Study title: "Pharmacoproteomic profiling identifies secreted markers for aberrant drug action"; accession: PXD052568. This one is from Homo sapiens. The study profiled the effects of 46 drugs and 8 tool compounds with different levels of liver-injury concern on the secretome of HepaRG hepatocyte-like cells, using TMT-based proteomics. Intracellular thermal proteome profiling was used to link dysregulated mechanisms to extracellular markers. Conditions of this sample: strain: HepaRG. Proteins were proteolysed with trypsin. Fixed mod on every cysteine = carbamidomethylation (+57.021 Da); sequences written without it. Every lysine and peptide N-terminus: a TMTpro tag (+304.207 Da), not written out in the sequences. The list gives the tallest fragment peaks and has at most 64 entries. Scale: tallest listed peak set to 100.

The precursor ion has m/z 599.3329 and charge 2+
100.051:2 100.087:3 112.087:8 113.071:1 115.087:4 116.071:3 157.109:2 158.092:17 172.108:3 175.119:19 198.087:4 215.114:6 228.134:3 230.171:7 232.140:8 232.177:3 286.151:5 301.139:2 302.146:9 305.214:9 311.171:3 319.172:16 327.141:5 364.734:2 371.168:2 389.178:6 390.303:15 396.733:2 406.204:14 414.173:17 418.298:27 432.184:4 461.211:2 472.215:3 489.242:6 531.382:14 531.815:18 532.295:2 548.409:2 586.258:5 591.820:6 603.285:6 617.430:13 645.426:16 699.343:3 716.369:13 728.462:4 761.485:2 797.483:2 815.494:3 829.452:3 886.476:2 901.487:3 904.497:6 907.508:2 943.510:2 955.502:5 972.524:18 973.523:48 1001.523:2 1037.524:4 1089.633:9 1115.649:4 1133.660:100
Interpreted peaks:
175.12  y1
232.14  y2
319.17  y3
406.20  y4
418.30  b1
531.38  b2
645.43  b3
157.11  y1-H2O
158.09  y1-NH3
215.11  y2-NH3
302.15  y3-NH3
389.18  y4-NH3
489.24  y5-CH4SO
603.29  y6-CH4SO
716.37  y7-CH4SO
728.46  b4-CH4SO
815.49  b5-CH4SO
390.30  a1
617.43  a3
112.09  Imm-R-NH3
305.21  whole tag
Peptide call: ILNM[Oxidation]SSGR
Confidence in the match: 99%
PTMs: oxidation on M4 | Monoisotopic mass: 1196.6508 Da | Error: +0.4 ppm | Explained intensity: 41% | Bond coverage: 7 of 7 | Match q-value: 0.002 | Protein: 3-hydroxyisobutyrate dehydrogenase, mitochondrial (HIBADH, P31937) | Location: 243-250 | Taxon: Homo sapiens | Precursor neutral mass: 1196.651 Da | Stretches of unproven order: none